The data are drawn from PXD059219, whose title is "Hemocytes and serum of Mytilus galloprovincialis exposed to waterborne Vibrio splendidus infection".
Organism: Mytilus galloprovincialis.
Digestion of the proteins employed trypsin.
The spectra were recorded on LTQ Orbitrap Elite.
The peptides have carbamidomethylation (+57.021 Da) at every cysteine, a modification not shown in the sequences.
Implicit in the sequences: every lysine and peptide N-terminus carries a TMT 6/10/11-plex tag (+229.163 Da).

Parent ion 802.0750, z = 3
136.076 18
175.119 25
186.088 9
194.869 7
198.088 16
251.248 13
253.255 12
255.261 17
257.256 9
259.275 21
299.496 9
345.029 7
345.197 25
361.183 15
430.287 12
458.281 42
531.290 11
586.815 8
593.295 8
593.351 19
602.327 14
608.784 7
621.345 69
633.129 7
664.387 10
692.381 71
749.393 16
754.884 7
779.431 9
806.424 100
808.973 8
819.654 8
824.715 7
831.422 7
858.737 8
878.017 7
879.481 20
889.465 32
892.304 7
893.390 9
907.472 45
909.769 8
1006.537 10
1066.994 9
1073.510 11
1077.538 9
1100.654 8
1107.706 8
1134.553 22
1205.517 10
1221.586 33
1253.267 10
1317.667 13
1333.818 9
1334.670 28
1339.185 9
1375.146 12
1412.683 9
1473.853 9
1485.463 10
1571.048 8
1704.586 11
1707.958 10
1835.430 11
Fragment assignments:
* 136.076 = imm. Y
* 175.119 = y1
* 186.088 = internal AN
* 345.197 = b1
* 361.183 = y3
* 430.287 = a2
* 458.281 = b2
* 531.290 = y5
* 593.351 = a3
* 602.327 = y6
* 621.345 = b3
* 664.387 = a4
* 692.381 = b4
* 749.393 = y7
* 806.424 = b5
* 879.481 = a6
* 889.465 = b6-H2O
* 907.472 = b6
* 1006.537 = b7
* 1077.538 = y11-CH4SO
* 1134.553 = y12-CH4SO
* 1221.586 = y13-CH4SO
* 1334.670 = y14-CH4SO
Top hit: DLYANTVLSGGSTM[Oxidation]FAGIADR
Assignment confidence: secure, 99%
Alternative assignments: none
Mods: oxidation on M14 | Formula: C101[13C]4H167N26[15N]O35S | Bond coverage: 12 of 20 | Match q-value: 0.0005 | Source protein: Actin beta/gamma 1 (MGAL_10B046341, A0A8B6ERS1) | Protein positions: 293-313 | Measured neutral mass: 2403.203 Da